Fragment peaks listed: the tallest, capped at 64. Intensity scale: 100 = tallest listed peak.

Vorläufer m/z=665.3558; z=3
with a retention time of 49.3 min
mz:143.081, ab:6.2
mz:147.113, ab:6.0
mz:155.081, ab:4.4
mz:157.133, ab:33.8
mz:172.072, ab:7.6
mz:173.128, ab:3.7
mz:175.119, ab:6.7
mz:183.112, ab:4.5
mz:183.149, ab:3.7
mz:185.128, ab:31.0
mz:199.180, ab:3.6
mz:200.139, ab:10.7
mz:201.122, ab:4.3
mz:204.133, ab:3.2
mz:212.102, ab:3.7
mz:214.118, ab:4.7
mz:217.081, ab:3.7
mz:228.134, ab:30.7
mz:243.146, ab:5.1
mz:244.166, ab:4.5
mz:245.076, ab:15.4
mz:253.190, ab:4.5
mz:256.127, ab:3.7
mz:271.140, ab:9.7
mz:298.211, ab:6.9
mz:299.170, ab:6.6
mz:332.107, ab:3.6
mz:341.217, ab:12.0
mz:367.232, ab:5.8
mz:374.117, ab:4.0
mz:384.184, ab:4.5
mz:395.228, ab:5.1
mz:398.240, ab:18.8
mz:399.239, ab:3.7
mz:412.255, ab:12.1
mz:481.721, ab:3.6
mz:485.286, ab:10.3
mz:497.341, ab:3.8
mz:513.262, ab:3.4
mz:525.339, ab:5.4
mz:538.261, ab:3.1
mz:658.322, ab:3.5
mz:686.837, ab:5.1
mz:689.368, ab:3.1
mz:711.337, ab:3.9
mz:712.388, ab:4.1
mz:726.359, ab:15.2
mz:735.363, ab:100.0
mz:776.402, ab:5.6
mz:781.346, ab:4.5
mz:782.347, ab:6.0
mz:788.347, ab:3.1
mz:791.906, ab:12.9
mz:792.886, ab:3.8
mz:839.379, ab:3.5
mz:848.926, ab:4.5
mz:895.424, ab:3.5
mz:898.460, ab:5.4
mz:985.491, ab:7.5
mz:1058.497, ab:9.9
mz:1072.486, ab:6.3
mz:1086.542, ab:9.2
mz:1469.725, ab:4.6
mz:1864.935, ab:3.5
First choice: ALLNLPGTQTSGEAKDGPPK
Est. probability: 99%
Close rivals: none in contention
Modifications: none
Precursor error: -1.2 ppm
Explained intensity: 66%
Bond coverage: 14 of 19
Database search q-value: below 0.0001
Measured neutral mass: 1993.046 Da
Residues whose order the peaks leave open: A1-L2, T8-Q9, G12-K15
Marked peaks: 147.113 -> y1 | 155.081 -> int. PG | 157.133 -> a2 | 185.128 -> b2 | 200.139 -> int. AK | 228.134 -> int. LN | 244.166 -> y2 | 256.127 -> int. PGT | 298.211 -> b3 | 341.217 -> y3 | 384.184 -> int. PGTQ | 395.228 -> b4-NH3 | 398.240 -> y4 | 412.255 -> b4 | 497.341 -> a5 | 513.262 -> y5 | 525.339 -> b5 | 658.322 -> y13++ | 686.837 -> y14++ | 726.359 -> y15-H2O++ | 735.363 -> y15++ | 791.906 -> y16++ | 848.926 -> y17++ | 898.460 -> y9 | 985.491 -> y10 | 1086.542 -> y11 | 1469.725 -> y15

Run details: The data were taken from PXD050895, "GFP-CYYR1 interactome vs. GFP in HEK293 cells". In terms of species, the sample is from Homo sapiens. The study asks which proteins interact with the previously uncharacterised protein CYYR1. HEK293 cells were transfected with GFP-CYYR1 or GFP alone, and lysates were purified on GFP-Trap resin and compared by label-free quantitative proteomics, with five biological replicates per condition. The sample: strain: HEK293; material: cell lysate; extract: GFP-Trap affinity pull-down. Digestion protease: trypsin. The peptide ions were fragmented by HCD; the mass spectrometer was Q Exactive HF-X.